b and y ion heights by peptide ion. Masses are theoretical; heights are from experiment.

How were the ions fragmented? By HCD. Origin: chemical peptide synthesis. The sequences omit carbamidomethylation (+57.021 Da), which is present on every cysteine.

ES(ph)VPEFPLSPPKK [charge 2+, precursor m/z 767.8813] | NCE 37
[147.113, 8%] [y1]  [275.208, 4%] [y2]
[297.048, 3%] [b2]  [372.261, 10%] [y3]
[383.745, 5%] [y7²⁺]  [396.117, 1%] [b3]
[457.279, 4%] [y8²⁺]  [469.313, 100%] [y4]
[556.345, 23%] [y5]  [570.327, 20%] [y10²⁺]
[669.429, 6%] [y6]  [766.482, 77%] [y7]
[913.551, 31%] [y8]  [1042.593, 12%] [y9]
[1139.646, 61%] [y10]

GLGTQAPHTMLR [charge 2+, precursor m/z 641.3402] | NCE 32
[171.113, 9%] [b2]  [175.119, 10%] [y1]
[228.134, 6%] [b3]  [288.203, 4%] [y2]
[329.182, 8%] [b4]  [377.705, 9%] [y6²⁺]
[413.224, 3%] [y7²⁺]  [419.243, 6%] [y3]
[457.241, 2%] [b5]  [477.253, 3%] [y8²⁺]
[520.291, 10%] [y4]  [527.777, 6%] [y9²⁺]
[528.278, 6%] [b6]  [556.287, 17%] [y10²⁺]
[612.830, 2%] [y11²⁺]  [657.350, 6%] [y5]
[754.403, 100%] [y6]  [762.389, 2%] [b8]
[825.440, 41%] [y7]  [863.437, 1%] [b9]
[953.499, 19%] [y8]  [1054.546, 3%] [y9]
[1107.562, 1%] [b11]  [1111.568, 11%] [y10]

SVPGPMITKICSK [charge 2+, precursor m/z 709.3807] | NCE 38
[147.113, 16%] [y1]  [187.108, 12%] [b2]
[234.145, 23%] [y2]  [394.175, 57%] [y3]
[425.247, 5%] [y7²⁺]  [490.767, 10%] [y8²⁺]
[507.260, 38%] [y4]  [539.293, 70%] [y9²⁺]
[567.804, 58%] [y10²⁺]  [616.331, 68%] [y11²⁺]
[635.354, 30%] [y5]  [736.402, 100%] [y6]
[849.486, 67%] [y7]  [980.527, 34%] [y8]
[1077.579, 19%] [y9]  [1134.601, 34%] [y10]
[1231.654, 18%] [y11]